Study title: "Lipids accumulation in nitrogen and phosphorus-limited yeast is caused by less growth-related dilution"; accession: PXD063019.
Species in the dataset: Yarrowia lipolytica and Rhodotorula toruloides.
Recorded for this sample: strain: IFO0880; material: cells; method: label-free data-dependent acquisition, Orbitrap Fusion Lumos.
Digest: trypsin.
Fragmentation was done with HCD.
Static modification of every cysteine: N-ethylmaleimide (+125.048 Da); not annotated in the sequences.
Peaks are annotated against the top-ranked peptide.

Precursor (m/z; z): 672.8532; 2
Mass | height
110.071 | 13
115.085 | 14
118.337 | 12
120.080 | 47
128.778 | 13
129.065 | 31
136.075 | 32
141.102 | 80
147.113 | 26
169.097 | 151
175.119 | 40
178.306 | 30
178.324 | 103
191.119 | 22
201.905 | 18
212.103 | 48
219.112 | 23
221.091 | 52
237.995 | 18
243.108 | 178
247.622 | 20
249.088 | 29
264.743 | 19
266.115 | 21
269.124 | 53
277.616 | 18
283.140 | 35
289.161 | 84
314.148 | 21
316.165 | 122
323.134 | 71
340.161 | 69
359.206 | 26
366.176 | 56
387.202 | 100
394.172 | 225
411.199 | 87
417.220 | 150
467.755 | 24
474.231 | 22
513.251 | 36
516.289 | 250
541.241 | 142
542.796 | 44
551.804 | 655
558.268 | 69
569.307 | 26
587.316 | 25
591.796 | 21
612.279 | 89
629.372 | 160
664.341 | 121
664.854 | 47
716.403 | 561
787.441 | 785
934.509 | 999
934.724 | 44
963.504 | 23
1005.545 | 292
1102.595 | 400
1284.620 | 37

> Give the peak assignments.
120.080 Imm-F | 129.065 b2+ | 141.102 internal PA-CO | 169.097 internal PA | 175.119 y1+ | 191.119 internal AF-CO | 212.103 internal NP | 219.112 internal AF | 243.108 b3+ | 269.124 internal GNP | 283.140 internal NPA | 289.161 y2+ | 316.165 internal PAF | 323.134 b4-NH3+ | 340.161 b4+ | 387.202 internal PAFA | 394.172 b5-NH3+ | 411.199 b5+ | 417.220 y3+ | 467.755 y8++ | 474.231 internal PAFAS | 516.289 y4+ | 541.241 b6-NH3+ | 542.796 y10-H2O++ | 551.804 y10++ | 558.268 b6+ | 587.316 internal PAFASL | 612.279 b7-NH3+ | 629.372 y5+ | 664.341 p-NH3++ | 716.403 y6+ | 787.441 y7+ | 934.509 y8+ | 1005.545 y9+ | 1102.595 y10+

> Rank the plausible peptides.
{"AGNPAFASLVQNR": "very high"}

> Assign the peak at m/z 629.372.
m/z 629.372 corresponds to y5+, i.e. the last 5 residues (LVQNR), charge 1+.

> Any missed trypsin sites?
No missed cleavages.